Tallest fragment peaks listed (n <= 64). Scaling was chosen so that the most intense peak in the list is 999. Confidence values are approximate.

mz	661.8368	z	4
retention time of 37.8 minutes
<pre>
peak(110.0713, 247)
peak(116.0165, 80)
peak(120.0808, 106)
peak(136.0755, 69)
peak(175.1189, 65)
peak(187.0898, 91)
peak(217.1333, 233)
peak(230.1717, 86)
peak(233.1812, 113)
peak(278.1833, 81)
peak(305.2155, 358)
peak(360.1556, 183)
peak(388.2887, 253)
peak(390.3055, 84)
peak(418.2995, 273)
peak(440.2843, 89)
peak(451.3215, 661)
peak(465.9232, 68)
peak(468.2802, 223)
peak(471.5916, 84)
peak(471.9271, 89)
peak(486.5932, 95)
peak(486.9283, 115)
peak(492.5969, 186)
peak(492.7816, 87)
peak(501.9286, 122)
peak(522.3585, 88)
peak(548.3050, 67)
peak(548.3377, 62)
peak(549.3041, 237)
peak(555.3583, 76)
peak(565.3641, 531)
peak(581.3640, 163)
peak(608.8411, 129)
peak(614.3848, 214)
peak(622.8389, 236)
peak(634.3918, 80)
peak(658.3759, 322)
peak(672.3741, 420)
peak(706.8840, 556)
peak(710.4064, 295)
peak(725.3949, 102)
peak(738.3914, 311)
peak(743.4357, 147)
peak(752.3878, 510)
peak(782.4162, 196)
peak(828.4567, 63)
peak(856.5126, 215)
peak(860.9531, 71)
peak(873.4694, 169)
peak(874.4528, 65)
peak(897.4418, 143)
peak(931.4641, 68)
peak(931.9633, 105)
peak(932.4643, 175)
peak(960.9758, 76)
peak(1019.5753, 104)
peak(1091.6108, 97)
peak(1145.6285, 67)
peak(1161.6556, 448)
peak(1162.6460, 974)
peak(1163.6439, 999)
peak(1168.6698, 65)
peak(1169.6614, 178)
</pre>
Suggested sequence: [TMTpro]-IHTGDRPYVC[Carbamidomethyl]PFDGC[Carbamidomethyl]NK[TMTpro] - 99%
Modified residues: a TMTpro tag on the N-terminus, carbamidomethylation on C10, carbamidomethylation on C15 and a TMTpro tag on K17
Molecular formula: C103[13C]14H180N28[15N]4O33S2
Calculated monoisotopic mass: 2643.3183 Da
Backbone bonds with an ion: 12 of 16
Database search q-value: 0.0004
Species: Homo sapiens
Precursor neutral mass: 2643.318 Da
Stretches of unproven order: T3-D5, P7-Y8, P11-F12
Fragment annotation: y1 at 451.32; y2 at 565.36; b10²⁺ at 752.39; b9²⁺ at 672.37; whole tag at 305.22; b1 at 418.30; imm. H at 110.07; b8²⁺ at 622.84; y4 at 782.42; internal PFD at 360.16; b13²⁺ iso1 at 932.46; y5 at 897.44; b10³⁺ at 501.93; imm. F at 120.08; b13²⁺ at 931.96; y3 at 725.39; b6²⁺ at 492.78; a1 at 390.31; b2²⁺ at 278.18; b2 at 555.36; imm. Y at 136.08; b12²⁺ at 874.45; b5 at 828.46; y2-NH3 at 548.34

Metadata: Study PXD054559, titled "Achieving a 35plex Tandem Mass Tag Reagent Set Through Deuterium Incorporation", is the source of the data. The biological material was derived from Homo sapiens. Experimental condition: material: cells. Digestion protease: trypsin. Frag. method: HCD.